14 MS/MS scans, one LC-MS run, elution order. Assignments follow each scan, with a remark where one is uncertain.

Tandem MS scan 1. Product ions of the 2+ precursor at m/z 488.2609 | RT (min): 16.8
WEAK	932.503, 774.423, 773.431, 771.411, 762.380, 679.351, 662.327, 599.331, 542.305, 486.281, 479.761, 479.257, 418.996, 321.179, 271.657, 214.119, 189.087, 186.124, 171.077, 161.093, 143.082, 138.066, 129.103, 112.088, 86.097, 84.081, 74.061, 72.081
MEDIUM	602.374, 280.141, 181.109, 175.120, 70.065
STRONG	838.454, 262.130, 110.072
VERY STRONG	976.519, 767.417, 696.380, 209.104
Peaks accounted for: 175.120 y(1)+, 542.305 y(5)+, 271.657 y(5)++, 767.417 y(7)+, 838.454 y(8)+, 209.104 b(2)+, 181.109 a(2)+, 479.257 precursor-H2O++, 70.065 imm P, 110.072 imm H, 112.088 imm R-NH3, 479.761 precursor-H2O++ isotope
Match: HAPQAAPQR, 0.55

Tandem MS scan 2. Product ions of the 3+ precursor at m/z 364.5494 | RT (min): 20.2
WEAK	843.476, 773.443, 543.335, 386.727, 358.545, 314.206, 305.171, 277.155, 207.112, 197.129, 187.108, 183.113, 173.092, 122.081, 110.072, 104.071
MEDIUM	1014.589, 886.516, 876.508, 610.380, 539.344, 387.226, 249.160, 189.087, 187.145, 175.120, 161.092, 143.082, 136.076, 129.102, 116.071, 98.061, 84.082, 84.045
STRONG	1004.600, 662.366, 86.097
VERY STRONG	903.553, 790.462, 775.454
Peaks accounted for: 314.206 y(5)++, 790.462 y(6)+, 903.553 y(7)+, 1004.600 y(8)+, 189.087 b(2)+, 129.102 y(1)-H2O+, 539.344 y(4)-NH3+, 610.380 y(5)-NH3+, 773.443 y(6)-NH3+, 387.226 y(6)-NH3++, 161.092 a(2)+, 358.545 precursor-H2O+++, 249.160 IY-CO internal, 277.155 IY internal, 84.082 imm K-NH3, 86.097 imm L/I, 136.076 imm Y
Match: STIYAPRRK, 0.85
Chemical formula: C48H82N16O13
Precursor error: +1.5 ppm

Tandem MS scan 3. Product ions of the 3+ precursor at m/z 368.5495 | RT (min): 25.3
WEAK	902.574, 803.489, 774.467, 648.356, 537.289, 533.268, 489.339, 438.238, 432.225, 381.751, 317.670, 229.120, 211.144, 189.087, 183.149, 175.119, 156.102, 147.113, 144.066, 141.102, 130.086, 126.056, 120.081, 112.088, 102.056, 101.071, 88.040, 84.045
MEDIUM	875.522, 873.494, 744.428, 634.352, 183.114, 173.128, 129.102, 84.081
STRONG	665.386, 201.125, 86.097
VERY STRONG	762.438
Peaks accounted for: none
Match: no reliable match

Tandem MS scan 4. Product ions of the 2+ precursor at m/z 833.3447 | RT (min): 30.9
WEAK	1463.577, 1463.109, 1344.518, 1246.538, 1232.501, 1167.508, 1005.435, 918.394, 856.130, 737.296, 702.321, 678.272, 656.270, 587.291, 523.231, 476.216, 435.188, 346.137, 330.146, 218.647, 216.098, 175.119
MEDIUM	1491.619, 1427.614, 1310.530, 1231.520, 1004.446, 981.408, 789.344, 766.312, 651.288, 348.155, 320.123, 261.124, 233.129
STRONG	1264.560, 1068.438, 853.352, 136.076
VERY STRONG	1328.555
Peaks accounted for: none
Match: no confident match

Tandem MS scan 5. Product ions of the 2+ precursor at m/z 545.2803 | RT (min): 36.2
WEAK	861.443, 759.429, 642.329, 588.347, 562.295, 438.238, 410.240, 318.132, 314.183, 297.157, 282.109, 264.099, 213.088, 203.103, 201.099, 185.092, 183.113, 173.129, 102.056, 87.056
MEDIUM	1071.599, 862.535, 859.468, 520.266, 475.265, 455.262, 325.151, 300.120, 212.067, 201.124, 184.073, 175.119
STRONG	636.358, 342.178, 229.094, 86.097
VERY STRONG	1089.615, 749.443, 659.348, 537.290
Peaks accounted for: 175.119 y(1)+, 475.265 y(5)+, 562.295 y(6)+, 659.348 y(7)+, 859.468 y(9)+, 318.132 b(3)+, 314.183 y(3)-NH3+, 642.329 y(7)-NH3+, 213.088 b(2)-H2O+, 300.120 b(3)-H2O+, 102.056 a(1)+, 203.103 a(2)+, 86.097 imm L/I
Match: ETSLPSGSGVR, 0.95
Chemical formula: C44H76N14O18
Precursor error: -0.1 ppm

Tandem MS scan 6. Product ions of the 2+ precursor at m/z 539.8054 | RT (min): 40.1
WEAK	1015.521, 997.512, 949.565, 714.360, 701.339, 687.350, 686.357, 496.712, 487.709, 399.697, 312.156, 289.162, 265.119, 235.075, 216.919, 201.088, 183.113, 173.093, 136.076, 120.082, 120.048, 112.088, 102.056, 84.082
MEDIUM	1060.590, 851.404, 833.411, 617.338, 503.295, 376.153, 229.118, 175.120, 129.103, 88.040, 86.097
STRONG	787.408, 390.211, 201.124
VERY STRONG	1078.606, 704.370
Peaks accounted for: none
Match: unidentified
Some peaks fit a peptide that may have been co-isolated: DLM(ox)SNITNR (2+), giving 175.120 y(1)+, 229.118 b(2)+, 289.162 y(2)+, 376.153 b(3)+, 390.211 y(3)+, 503.295 y(4)+, 617.338 y(5)+, 704.370 y(6)+, 851.404 y(7)+

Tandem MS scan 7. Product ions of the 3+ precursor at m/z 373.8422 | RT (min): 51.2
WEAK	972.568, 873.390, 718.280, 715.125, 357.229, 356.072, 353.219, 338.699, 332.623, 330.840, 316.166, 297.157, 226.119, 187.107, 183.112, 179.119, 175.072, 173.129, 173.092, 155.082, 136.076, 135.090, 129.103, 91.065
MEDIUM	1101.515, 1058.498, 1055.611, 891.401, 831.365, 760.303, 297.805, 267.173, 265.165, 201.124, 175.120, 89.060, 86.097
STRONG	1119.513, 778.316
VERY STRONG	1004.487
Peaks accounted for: none
Match: no reliable match

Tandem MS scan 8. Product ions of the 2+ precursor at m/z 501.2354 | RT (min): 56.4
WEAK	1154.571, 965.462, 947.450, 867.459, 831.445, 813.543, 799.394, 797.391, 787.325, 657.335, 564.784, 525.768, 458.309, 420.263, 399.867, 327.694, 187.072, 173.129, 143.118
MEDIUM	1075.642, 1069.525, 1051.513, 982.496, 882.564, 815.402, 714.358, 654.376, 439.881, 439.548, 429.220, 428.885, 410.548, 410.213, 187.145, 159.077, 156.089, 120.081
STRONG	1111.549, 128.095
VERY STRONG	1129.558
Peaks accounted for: 657.335 y(5)+, 714.358 y(6)+, 815.402 y(7)+, 187.072 b(2)+, 797.391 y(7)-H2O+, 159.077 a(2)+, 120.081 imm F
Match: DATGTFFSR, 0.50

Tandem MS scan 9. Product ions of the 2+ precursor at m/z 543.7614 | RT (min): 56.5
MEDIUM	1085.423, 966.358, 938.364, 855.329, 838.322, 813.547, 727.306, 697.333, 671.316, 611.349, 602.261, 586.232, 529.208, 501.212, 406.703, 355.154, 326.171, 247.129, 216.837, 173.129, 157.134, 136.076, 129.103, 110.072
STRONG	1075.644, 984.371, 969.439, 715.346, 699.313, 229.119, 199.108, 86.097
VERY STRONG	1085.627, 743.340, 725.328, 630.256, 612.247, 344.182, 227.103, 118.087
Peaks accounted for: none
Match: no confident match

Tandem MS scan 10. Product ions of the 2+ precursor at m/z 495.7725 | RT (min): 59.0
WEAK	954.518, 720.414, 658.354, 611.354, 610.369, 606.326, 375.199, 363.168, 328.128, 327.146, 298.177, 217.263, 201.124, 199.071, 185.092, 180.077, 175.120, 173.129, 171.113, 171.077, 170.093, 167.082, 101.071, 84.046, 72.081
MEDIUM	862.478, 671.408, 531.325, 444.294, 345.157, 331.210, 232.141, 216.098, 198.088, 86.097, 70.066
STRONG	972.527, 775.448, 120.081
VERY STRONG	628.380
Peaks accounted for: 175.120 y(1)+, 232.141 y(2)+, 628.380 y(6)+, 775.448 y(7)+, 216.098 b(2)+, 363.168 b(3)+, 610.369 y(6)-H2O+, 611.354 y(6)-NH3+, 198.088 b(2)-H2O+, 199.071 b(2)-NH3+, 345.157 b(3)-H2O+, 173.129 LS-CO internal, 201.124 LS internal, 70.066 imm P, 72.081 imm V, 86.097 imm L/I, 120.081 imm F
Match: TNFLSVPGR, 0.65

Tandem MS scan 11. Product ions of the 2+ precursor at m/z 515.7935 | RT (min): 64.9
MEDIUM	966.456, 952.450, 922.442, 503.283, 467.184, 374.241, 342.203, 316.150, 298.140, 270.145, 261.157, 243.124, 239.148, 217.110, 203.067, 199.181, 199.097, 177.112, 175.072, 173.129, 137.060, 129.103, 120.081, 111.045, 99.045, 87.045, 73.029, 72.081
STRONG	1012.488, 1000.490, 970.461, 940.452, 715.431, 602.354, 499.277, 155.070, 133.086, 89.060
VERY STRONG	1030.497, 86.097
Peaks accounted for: 261.157 y(2)+, 374.241 y(3)+, 503.283 y(4)+, 602.354 y(5)+, 715.431 y(6)+, 203.067 b(2)+, 316.150 b(3)+, 129.103 y(1)-H2O+, 298.140 b(3)-H2O+, 175.072 a(2)+, 342.203 LVE internal, 72.081 imm V, 86.097 imm L/I
Match: DSILVEINK, 0.95
Chemical formula: C45H79N11O16
Precursor error: +1.8 ppm

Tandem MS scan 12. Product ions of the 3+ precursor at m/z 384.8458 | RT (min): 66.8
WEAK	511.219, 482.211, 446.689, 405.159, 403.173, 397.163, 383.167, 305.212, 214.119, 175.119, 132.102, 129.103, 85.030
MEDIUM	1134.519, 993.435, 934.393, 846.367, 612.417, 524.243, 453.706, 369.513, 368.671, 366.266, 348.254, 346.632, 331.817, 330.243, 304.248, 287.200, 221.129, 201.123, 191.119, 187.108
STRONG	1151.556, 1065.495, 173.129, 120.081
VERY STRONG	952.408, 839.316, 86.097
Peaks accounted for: none
Match: unknown

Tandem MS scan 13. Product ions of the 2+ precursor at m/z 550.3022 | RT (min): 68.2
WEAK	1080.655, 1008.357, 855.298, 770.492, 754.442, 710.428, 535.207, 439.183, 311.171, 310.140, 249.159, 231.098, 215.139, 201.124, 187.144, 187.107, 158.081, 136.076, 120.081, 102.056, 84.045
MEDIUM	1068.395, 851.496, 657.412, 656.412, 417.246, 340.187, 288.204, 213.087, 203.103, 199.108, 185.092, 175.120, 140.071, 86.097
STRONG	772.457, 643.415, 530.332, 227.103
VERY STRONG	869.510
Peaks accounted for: 175.120 y(1)+, 288.204 y(2)+, 417.246 y(3)+, 530.332 y(4)+, 643.415 y(5)+, 772.457 y(6)+, 869.510 y(7)+, 231.098 b(2)+, 754.442 y(6)-H2O+, 851.496 y(7)-H2O+, 213.087 b(2)-H2O+, 310.140 b(3)-H2O+, 439.183 b(4)-H2O+, 102.056 a(1)+, 203.103 a(2)+, 199.108 TP internal, 227.103 PE internal, 340.187 PEL internal, 84.045 imm E-H2O, 86.097 imm L/I
Match: ETPELIELR, 0.99
Chemical formula: C48H82N12O17
Precursor error: -2.0 ppm

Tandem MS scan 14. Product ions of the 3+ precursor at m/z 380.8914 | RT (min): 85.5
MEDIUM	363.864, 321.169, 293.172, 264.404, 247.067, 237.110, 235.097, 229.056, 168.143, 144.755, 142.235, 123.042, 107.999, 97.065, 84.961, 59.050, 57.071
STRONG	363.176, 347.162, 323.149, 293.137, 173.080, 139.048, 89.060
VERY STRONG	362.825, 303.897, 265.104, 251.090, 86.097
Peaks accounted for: none
Match: unassigned

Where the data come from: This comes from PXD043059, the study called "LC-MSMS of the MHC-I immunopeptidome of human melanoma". Organism of origin: Homo sapiens. Experimental condition: extract: MHC class I immunoprecipitated peptides. Digestion protocol: none (no protease). Measurements were performed with orbitrap as the instrument.